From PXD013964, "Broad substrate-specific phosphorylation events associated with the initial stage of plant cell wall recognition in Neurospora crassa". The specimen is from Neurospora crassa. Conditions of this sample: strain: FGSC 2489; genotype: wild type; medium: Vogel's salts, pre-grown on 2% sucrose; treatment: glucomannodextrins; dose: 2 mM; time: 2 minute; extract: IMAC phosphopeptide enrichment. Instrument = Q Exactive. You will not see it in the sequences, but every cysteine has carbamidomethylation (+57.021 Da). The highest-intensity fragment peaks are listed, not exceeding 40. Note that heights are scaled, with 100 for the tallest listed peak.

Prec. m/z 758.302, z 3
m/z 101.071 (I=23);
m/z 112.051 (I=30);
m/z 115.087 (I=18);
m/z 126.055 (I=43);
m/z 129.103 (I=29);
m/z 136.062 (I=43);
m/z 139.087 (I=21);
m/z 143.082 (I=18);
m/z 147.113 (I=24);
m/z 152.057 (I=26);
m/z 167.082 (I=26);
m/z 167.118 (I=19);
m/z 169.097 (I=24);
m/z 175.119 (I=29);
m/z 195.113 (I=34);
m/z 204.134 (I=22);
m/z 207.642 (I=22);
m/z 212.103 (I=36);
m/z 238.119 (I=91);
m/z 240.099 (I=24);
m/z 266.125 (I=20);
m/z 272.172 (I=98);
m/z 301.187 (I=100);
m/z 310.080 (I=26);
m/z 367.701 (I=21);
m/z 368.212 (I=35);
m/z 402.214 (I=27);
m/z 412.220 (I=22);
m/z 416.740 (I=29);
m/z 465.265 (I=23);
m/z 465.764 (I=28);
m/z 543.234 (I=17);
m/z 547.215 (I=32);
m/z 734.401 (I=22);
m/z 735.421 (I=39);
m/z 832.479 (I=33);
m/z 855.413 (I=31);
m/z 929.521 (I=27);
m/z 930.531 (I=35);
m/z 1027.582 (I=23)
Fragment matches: nothing assigned
Assignment: unassigned
Observed mass: 2271.884 Da